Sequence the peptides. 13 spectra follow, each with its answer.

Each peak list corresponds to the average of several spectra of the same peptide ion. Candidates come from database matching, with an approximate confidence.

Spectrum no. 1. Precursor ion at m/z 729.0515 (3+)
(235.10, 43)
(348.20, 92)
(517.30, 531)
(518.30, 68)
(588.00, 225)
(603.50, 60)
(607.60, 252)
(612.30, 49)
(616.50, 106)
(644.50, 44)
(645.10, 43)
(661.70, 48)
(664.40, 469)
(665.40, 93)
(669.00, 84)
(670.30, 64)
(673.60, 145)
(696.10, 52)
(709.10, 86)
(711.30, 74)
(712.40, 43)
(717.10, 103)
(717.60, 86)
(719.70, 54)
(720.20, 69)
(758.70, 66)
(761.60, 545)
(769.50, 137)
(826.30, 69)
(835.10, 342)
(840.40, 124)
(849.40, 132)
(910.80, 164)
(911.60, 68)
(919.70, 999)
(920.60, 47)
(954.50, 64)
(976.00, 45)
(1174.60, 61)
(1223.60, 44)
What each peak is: y(5)+ = 517.30, y(6)+ = 664.40, y(8)+ = 849.40, y(12)++ = 616.50, y(13)++ = 673.60, y(14)++ = 709.10, y(15)++ = 758.70, y(18)++ = 919.70, y(19)++ = 976.00, b(2)+ = 235.10, b(3)+ = 348.20, b(6)+ = 670.30, b(7)+ = 769.50, b(8)+ = 840.40, b(9)+ = 954.50, b(12)+ = 1223.60, b(12)++ = 612.30, b(13)++ = 669.00, b(15)++ = 761.60, b(16)++ = 835.10, b(12)-H2O++ = 603.50, b(14)-H2O++ = 717.10, y(18)-H2O++ or y(18)-NH3++ = 910.80, y(5)+ M+1 = 518.30, y(6)+ M+1 = 665.40
Proposed peptide: SFIPPQVANPTALNAFPSSAR, probability 99%

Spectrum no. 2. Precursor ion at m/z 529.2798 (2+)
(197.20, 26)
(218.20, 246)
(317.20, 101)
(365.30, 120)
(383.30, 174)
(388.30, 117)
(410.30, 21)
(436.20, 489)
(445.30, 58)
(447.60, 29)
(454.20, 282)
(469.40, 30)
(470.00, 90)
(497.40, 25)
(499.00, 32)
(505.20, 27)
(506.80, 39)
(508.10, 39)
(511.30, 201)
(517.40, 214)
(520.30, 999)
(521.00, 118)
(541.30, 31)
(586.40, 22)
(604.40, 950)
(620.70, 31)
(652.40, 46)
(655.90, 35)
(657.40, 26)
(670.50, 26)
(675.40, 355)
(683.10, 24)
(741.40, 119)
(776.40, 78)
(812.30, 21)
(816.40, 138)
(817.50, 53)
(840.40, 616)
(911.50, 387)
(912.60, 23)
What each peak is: y(2)+ = 218.20, y(3)+ = 317.20, y(4)+ = 388.30, y(5)+ = 517.40, y(6)+ = 604.40, y(7)+ = 675.40, y(8)+ = 776.40, y(9)++ = 445.30, b(4)+ = 383.30, b(5)+ = 454.20, b(6)+ = 541.30, b(8)+ = 741.40, b(9)+ = 840.40, b(10)+ = 911.50, y(6)-H2O+ = 586.40, y(7)-H2O+ = 657.40, b(4)-H2O+ = 365.30, b(7)-H2O+ = 652.40, b(5)-H2O+ or y(9)-H2O++ = 436.20, precursor-H2O++ = 520.30, b(10)+ M+1 = 912.60
Proposed peptide: Q(-17.03)GLTASEAVAK, probability 99%

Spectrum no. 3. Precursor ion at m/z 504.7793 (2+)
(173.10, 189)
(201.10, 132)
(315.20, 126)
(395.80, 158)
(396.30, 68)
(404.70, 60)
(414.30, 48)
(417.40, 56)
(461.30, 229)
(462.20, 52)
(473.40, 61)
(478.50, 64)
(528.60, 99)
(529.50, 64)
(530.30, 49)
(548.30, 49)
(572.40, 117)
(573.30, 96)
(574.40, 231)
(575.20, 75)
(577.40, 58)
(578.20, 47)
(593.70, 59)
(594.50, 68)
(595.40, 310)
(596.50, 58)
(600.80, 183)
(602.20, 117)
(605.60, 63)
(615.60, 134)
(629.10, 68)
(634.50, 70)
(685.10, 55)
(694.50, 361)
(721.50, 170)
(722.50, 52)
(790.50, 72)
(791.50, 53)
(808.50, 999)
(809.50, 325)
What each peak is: y(3)+ = 461.30, y(4)+ = 574.40, y(5)+ = 721.50, y(6)+ = 808.50, b(2)+ = 201.10, b(5)+ = 548.30, y(6)-H2O+ = 790.50, y(6)-H2O++ = 395.80, b(4)-H2O+ = 417.40, a(2)+ = 173.10, y(3)+ M+1 = 462.20, y(5)+ M+1 = 722.50, y(6)+ M+1 = 809.50
Proposed peptide: SLSFLWQK, probability 99%

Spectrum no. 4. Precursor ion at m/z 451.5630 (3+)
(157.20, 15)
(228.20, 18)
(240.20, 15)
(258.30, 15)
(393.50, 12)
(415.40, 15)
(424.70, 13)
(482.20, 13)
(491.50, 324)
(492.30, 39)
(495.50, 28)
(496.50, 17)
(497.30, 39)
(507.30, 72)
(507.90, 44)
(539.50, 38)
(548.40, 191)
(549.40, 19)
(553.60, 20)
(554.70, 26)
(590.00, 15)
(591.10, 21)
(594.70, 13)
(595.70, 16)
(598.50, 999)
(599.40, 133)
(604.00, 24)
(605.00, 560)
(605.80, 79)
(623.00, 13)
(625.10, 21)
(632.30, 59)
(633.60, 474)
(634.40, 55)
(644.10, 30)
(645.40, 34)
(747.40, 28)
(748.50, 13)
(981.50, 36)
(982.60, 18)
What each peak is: y(4)+ = 632.30, y(5)+ = 747.40, y(7)+ = 981.50, y(7)++ = 491.50, y(8)++ = 548.40, y(9)++ = 605.00, y(10)++ = 633.60, b(10)++ = 604.00, y(5)+ M+1 = 748.50, y(7)+ M+1 = 982.60
Proposed peptide: SGLNPHDWWIK, probability 99%

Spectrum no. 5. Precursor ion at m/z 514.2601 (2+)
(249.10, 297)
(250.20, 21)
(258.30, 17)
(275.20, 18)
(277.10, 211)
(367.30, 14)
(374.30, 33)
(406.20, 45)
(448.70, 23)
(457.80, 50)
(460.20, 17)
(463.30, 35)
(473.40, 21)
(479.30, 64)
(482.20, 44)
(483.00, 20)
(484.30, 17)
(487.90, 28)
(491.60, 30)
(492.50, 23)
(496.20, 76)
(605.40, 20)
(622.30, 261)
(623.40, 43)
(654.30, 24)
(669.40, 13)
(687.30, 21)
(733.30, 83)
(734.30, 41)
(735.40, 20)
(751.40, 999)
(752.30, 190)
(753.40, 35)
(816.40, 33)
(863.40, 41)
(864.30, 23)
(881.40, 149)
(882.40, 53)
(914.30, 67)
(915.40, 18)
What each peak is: y(2)+ = 275.20, y(3)+ = 374.30, y(5)+ = 622.30, y(6)+ = 751.40, y(7)++ = 457.80, b(2)+ = 277.10, b(3)+ = 406.20, b(5)+ = 654.30, b(6)+ = 753.40, b(7)+ = 881.40, y(6)-H2O+ = 733.30, b(7)-H2O+ = 863.40, a(2)+ = 249.10, a(4)+ = 479.30, y(5)+ M+1 = 623.40, y(6)+ M+1 = 752.30, b(7)+ M+1 = 882.40
Proposed peptide: LYETM(+15.99)VQK, probability 99%

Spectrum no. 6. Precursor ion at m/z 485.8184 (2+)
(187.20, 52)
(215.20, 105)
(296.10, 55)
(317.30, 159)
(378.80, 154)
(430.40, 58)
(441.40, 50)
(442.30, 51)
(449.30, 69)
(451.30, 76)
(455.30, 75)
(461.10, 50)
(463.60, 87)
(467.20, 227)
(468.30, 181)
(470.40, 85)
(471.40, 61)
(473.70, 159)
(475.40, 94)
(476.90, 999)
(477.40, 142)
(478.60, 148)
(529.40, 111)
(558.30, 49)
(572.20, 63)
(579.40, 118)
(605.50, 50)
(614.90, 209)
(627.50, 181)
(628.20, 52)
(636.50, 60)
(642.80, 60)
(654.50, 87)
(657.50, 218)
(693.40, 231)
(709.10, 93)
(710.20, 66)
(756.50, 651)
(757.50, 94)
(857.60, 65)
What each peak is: y(3)+ = 317.30, y(4)+ = 430.40, y(5)+ = 529.40, y(6)+ = 657.50, y(7)+ = 756.50, y(7)++ = 378.80, y(8)+ = 857.60, b(2)+ = 215.20, b(4)+ = 442.30, b(6)+ = 654.50, b(6)-H2O+ = 636.50, b(7)-H2O+ = 693.40, a(2)+ = 187.20, precursor-H2O++ = 476.90, y(7)+ M+1 = 757.50
Proposed peptide: LTVQVLGLK, probability 99%

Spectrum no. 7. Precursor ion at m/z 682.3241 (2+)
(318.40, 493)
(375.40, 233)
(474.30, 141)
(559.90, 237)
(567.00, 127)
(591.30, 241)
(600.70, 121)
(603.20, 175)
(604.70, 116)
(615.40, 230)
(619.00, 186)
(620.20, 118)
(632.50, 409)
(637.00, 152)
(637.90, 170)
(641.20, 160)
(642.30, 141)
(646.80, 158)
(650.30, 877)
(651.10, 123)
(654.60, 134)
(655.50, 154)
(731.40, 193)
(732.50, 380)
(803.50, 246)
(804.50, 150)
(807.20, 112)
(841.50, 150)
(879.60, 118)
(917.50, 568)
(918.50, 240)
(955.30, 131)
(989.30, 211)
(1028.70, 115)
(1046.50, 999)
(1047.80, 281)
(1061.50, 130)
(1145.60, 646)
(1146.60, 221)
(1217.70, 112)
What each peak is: y(3)+ = 375.40, y(4)+ = 474.30, y(5)+ = 603.20, y(6)+ = 732.50, y(7)+ = 803.50, y(8)+ = 917.50, y(9)+ = 1046.50, y(10)+ = 1145.60, b(3)+ = 318.40, b(6)+ = 632.50, b(9)+ = 989.30, b(11)+ = 1217.70, b(6)-NH3+ = 615.40, y(7)+ M+1 = 804.50, y(8)+ M+1 = 918.50, y(10)+ M+1 = 1146.60
Proposed peptide: M(+15.99)AVENAEEVVEK, probability 99%

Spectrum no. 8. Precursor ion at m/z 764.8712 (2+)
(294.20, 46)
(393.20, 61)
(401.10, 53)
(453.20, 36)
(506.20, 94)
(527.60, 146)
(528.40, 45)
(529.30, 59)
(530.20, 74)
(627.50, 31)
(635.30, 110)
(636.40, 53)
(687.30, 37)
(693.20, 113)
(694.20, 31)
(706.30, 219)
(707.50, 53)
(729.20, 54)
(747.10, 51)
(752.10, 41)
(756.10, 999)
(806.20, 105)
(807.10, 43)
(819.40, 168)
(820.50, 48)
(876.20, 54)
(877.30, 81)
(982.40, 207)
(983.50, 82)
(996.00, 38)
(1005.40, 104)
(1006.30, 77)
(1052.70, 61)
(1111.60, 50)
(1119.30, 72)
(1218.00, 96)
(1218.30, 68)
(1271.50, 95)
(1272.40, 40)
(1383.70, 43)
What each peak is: y(2)+ = 294.20, y(3)+ = 393.20, y(4)+ = 506.20, y(5)+ = 635.30, y(6)+ = 706.30, y(7)+ = 819.40, y(8)+ = 982.40, y(9)+ = 1111.60, y(10)+ = 1271.50, y(11)-NH3+ = 1383.70, b(4)-NH3+ = 530.20, b(5)-NH3+ = 693.20, b(6)-NH3+ = 806.20, b(7)-H2O+ = 876.20, b(7)-NH3+ = 877.30, b(8)-H2O+ = 1005.40, b(9)-NH3+ = 1119.30, b(10)-NH3+ = 1218.30, precursor-H2O++ = 756.10, b(5)-NH3+ M+1 = 694.20, b(6)-NH3+ M+1 = 807.10, y(7)+ M+1 = 820.50, y(8)+ M+1 = 983.50, y(10)+ M+1 = 1272.40
Proposed peptide: QEC(+57.02)EYLAEIVFK, probability 99%

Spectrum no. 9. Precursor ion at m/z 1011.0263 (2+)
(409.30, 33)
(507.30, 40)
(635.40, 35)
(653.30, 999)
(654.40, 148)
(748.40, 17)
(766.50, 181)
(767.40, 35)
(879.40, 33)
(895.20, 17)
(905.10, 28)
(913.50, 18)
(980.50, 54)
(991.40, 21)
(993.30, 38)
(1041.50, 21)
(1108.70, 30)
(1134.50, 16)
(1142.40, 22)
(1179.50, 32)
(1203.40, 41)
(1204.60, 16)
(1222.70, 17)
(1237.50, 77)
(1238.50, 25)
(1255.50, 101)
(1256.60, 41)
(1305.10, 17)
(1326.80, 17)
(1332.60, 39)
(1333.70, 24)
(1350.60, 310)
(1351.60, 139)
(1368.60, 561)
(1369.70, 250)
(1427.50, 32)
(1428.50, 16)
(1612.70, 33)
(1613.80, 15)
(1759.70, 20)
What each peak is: y(3)+ = 409.30, y(5)+ = 653.30, y(6)+ = 766.50, y(7)+ = 879.40, y(8)+ = 980.50, y(9)+ = 1108.70, y(10)+ = 1179.50, y(12)+ = 1427.50, y(15)++ = 905.10, b(8)+ = 913.50, b(9)+ = 1041.50, b(10)+ = 1142.40, b(11)+ = 1255.50, b(12)+ = 1368.60, b(14)+ = 1612.70, b(15)+ = 1759.70, y(5)-H2O+ = 635.40, b(11)-H2O+ = 1237.50, b(12)-H2O+ = 1350.60, y(5)+ M+1 = 654.40, y(6)+ M+1 = 767.40, b(11)+ M+1 = 1256.60, b(12)+ M+1 = 1369.70, y(12)+ M+1 = 1428.50, b(14)+ M+1 = 1613.80
Proposed peptide: LVFSFTM(+15.99)AQTLIPFFDK, probability 99%

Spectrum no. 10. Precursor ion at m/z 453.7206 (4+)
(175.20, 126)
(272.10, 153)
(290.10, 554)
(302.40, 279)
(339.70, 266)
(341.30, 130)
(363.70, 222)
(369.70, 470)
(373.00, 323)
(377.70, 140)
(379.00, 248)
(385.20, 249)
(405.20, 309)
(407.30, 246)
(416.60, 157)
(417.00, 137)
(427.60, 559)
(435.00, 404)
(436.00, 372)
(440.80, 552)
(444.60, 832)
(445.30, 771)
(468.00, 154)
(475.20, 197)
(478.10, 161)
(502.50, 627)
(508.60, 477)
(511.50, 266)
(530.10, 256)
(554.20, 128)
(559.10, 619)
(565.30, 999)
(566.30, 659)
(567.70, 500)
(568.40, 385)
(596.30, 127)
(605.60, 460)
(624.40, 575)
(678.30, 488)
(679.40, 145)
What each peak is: y(1)+ = 175.20, y(2)+ = 290.10, y(3)+ = 405.20, y(4)+ = 565.30, y(5)+ = 678.30, y(10)++ = 605.60, y(13)+++ = 530.10, b(4)+ = 475.20, b(5)++ = 302.40, b(8)++ = 468.00, b(9)++ = 511.50, b(9)+++ = 341.30, b(10)++ = 567.70, b(10)+++ = 379.00, b(11)++ = 624.40, y(2)-H2O+ = 272.10, y(8)++ or b(13)+++ = 508.60, y(5)+ M+1 = 679.40
Proposed peptide: SHLHQPPHSIIC(+57.02)DDR, probability 99%

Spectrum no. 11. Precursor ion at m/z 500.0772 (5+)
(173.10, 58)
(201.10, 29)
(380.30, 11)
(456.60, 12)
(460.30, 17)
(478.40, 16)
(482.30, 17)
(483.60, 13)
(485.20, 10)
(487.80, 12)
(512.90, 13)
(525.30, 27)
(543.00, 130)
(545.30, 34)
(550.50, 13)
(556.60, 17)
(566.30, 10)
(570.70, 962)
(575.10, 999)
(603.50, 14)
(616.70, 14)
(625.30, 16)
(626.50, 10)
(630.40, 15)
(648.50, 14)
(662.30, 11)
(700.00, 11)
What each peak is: y(11)++ = 570.70, y(16)+++ = 545.30, b(2)+ = 201.10, a(2)+ = 173.10
Proposed peptide: SIQAIHVDLSHGVTASHLAAIVEK, probability 90%

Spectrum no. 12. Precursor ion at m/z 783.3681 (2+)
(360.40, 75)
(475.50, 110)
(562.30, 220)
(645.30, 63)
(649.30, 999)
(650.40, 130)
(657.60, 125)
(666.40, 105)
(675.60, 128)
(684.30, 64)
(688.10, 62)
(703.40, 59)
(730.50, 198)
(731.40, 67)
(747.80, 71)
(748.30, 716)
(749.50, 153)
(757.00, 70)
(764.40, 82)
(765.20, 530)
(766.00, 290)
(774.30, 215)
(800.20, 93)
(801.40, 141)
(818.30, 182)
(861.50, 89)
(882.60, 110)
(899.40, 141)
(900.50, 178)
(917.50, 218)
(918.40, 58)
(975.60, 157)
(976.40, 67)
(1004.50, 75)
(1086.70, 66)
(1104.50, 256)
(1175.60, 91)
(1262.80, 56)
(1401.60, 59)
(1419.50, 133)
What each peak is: y(3)+ = 360.40, y(4)+ = 475.50, y(5)+ = 562.30, y(6)+ = 649.30, y(7)+ = 748.30, y(8)+ = 861.50, y(9)+ = 975.60, y(10)+ = 1104.50, y(11)+ = 1175.60, y(12)+ = 1262.80, y(13)++ = 675.60, b(8)+ = 818.30, b(9)+ = 917.50, b(10)+ = 1004.50, b(14)+ = 1419.50, y(10)-H2O+ = 1086.70, y(13)-H2O++ = 666.40, b(7)-NH3+ = 688.10, b(8)-H2O+ = 800.20, b(8)-NH3+ = 801.40, b(9)-H2O+ = 899.40, b(9)-NH3+ = 900.50, b(14)-H2O+ = 1401.60, precursor-H2O++ = 774.30, y(6)+ M+1 = 650.40, b(9)+ M+1 = 918.40
Proposed peptide: SESSAENIVSSDNVK, probability 99%

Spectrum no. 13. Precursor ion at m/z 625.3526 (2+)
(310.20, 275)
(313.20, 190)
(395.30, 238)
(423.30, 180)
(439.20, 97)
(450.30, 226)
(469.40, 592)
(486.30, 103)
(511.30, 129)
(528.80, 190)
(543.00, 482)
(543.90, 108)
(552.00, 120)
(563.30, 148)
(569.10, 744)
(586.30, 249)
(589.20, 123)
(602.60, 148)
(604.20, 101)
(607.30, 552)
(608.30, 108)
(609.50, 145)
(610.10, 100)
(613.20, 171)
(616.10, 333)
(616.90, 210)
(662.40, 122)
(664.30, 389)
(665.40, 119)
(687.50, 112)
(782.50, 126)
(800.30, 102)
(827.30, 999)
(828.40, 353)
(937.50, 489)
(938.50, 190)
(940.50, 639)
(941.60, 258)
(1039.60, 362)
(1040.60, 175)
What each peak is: y(2)+ = 313.20, y(3)+ = 450.30, y(4)+ = 563.30, y(5)+ = 664.30, y(6)+ = 827.30, y(7)+ = 940.50, y(8)+ = 1039.60, y(9)++ = 569.10, b(3)+ = 310.20, b(4)+ = 423.30, b(5)+ = 586.30, b(6)+ = 687.50, b(8)+ = 937.50, b(8)++ = 469.40, b(9)++ = 543.00, b(7)-H2O+ = 782.50, a(4)+ = 395.30, precursor-H2O++ = 616.10, y(5)+ M+1 = 665.40, y(6)+ M+1 = 828.40, b(8)+ M+1 = 938.50, y(7)+ M+1 = 941.60, y(8)+ M+1 = 1040.60
Proposed peptide: LPVLYTIHFF, probability 99%

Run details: The analysed material came from Schizosaccharomyces pombe. Fragmented by CID. Fragment m/z values are accurate only to about 0.5.